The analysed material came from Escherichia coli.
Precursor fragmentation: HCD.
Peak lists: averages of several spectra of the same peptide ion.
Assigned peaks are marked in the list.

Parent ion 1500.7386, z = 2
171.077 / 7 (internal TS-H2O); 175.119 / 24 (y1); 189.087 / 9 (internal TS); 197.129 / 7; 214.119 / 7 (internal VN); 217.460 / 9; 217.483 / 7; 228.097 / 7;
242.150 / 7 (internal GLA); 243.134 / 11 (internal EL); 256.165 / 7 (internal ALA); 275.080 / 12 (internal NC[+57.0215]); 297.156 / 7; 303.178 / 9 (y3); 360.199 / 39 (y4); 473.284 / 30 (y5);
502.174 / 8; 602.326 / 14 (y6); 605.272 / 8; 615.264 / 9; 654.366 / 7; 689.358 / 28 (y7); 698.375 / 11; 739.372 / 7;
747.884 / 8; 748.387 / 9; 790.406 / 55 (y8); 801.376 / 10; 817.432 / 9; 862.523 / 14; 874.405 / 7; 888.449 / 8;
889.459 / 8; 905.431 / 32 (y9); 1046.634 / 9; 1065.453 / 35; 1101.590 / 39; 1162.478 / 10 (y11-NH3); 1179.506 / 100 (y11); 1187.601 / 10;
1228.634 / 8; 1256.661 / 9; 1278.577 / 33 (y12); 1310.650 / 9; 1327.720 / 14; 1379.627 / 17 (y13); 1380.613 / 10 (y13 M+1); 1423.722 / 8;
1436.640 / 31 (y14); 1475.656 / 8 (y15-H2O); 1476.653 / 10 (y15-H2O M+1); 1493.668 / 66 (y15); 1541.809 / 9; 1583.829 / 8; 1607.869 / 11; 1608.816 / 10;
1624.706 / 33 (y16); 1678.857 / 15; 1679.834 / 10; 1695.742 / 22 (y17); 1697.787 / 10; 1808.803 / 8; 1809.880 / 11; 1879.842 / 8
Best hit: C[+57.0215]GLGLAIVHSIALAMGGTVNC[+57.0215]DTSELGGAR, 99%
Formula: C124H210N38O42S3; Share of listed intensity explained: 61%; Bonds covered: 15 of 29; Protein: Sensor protein RstB (rstB, P18392); Species: Escherichia coli; Order not shown by the fragments: C1-L13, N20-C21, G28-A29